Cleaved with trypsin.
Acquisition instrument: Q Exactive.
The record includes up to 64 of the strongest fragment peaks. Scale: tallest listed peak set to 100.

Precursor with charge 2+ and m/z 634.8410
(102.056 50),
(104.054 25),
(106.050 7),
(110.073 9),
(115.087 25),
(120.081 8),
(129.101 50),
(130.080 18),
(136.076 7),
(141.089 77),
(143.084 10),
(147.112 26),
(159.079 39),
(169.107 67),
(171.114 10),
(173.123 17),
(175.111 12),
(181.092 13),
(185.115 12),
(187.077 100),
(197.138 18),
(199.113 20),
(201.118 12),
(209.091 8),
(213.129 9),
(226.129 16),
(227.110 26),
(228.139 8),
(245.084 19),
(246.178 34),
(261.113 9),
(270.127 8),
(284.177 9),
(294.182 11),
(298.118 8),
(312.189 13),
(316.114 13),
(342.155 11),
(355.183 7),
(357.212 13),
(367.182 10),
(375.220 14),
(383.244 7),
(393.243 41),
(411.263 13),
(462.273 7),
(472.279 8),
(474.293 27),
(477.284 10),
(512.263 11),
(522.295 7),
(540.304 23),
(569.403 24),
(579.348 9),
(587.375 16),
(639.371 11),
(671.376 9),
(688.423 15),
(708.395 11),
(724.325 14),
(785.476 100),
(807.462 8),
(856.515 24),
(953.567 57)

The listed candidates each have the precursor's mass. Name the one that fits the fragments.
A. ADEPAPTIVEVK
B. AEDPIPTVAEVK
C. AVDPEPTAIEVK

Best fit: A
Number of matched b and y ions: 12 for A, 7 for B and 4 for C.

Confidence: 99%
What each peak is: 785.476 y7, 953.567 y9, 102.056 imm(E), 129.101 y1-H2O, 393.243 y7++, 159.079 a2, 246.178 y2, 474.293 y4, 147.112 y1, 856.515 y8, 540.304 internal-PTIVE, 587.375 y5, 688.423 y6, 375.220 y3, 316.114 b3, 312.189 internal-PTI, 357.212 y3-H2O, 411.263 internal-PTIV, 294.182 internal-PTI-H2O, 639.371 internal-PTIVEV, 477.284 y9++, 579.348 internal-PAPTIV